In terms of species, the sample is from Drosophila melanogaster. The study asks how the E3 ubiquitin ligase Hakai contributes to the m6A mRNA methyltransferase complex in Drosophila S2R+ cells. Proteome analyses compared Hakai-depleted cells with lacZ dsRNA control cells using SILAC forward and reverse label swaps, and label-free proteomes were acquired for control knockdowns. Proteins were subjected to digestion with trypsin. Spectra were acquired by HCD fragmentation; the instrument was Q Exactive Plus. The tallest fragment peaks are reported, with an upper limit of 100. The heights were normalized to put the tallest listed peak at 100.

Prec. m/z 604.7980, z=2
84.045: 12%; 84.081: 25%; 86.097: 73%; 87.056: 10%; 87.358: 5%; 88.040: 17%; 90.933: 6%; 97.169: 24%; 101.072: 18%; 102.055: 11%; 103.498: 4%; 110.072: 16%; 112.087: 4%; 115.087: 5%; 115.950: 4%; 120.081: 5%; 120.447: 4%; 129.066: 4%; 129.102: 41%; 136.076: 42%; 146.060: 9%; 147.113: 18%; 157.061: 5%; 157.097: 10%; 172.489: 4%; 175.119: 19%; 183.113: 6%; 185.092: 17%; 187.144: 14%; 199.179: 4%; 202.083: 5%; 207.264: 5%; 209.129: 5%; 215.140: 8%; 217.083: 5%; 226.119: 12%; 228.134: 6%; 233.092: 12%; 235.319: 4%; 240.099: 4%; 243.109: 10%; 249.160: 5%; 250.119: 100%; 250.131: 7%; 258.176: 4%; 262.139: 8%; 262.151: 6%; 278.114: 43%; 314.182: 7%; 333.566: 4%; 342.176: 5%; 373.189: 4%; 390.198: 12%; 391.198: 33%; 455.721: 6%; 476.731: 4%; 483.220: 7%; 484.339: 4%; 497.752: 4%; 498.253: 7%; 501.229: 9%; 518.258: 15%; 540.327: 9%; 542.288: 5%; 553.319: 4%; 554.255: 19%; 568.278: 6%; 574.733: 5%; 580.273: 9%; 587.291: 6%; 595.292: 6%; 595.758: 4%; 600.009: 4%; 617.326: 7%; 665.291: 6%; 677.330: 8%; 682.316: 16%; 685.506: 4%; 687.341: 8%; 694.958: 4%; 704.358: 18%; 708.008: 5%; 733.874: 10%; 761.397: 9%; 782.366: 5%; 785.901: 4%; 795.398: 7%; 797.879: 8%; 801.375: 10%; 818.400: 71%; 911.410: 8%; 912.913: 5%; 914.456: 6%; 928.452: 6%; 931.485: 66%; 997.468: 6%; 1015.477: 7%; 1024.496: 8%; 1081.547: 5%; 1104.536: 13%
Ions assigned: 147.11 (y1), 262.14 (y2), 390.20 (y3), 518.26 (y4), 617.33 (y5), 704.36 (y6), 818.40 (y7), 931.49 (y8), 278.11 (b2), 391.20 (b3), 129.10 (y1-18), 501.23 (y4-17), 914.46 (y8-17), 373.19 (b3-18), 87.06 (a1), 250.12 (a2), 202.08 (int. NS), 228.13 (int. LN), 84.05 (imm Q-17), 84.08 (imm K-17), 86.10 (imm L/I), 88.04 (imm D), 101.07 (imm Q), 136.08 (imm Y)
Top candidate: NYLNSVQQDK, probability 0.99
Modified residues: none
Chemical formula: C51H81N15O19
Monoisotopic mass: 1207.5833 Da
Precursor error: -1.5 ppm
Explained intensity: 54%
Protein: Rho GTPase-activating protein 190 (RhoGAPp190, Q9VX32)
Observed mass: 1207.581 Da
Order not shown by the fragments: N1-Y2